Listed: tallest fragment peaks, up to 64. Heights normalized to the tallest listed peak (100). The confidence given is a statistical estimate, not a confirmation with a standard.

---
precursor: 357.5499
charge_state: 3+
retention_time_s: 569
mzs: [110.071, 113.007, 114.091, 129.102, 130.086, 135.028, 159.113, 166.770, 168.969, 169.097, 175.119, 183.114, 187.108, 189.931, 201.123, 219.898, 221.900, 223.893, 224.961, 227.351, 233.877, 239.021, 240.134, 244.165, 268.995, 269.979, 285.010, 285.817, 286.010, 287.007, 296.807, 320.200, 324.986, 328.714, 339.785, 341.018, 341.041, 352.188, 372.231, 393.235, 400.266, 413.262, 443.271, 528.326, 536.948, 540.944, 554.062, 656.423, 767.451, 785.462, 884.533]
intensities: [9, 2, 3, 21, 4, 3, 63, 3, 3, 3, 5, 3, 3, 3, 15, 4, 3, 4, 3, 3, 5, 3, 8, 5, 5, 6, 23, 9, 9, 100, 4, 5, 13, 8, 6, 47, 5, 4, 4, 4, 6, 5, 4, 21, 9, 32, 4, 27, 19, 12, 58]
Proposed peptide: SVVEKQRPK [confident, 99%]
Formula: C46H83N15O14
Monoisotopic mass: 1069.6244 Da
Backbone bonds with an ion: 6 of 8
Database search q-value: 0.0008
Protein match: Envoplakin (EVPL, Q92817)
Protein positions: 1181-1189
Measured neutral mass: 1069.628 Da
Fragment annotation:
- y2, 244.165
- y3, 400.266
- y4, 528.326
- y5, 656.423
- y5^2, 328.714
- y6, 785.462
- y6^2, 393.235
- y7, 884.533
- b2, 187.108
- y1-H2O, 129.102
- y1-NH3, 130.086
- y5-NH3^2, 320.200
- y6-H2O, 767.451
- b2-H2O, 169.097
- a2, 159.113
- int(KQR), 413.262

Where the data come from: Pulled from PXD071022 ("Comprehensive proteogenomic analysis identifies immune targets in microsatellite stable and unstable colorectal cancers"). Derived from Homo sapiens. Sample details: material: primary tumor tissue (colon); clinical group: colorectal adenocarcinoma; extract: HLA class I peptides (W6/32 immunoprecipitation). A protease was not used on the sample before the peptides were measured. Tandem mass spectra were obtained on Orbitrap Ascend.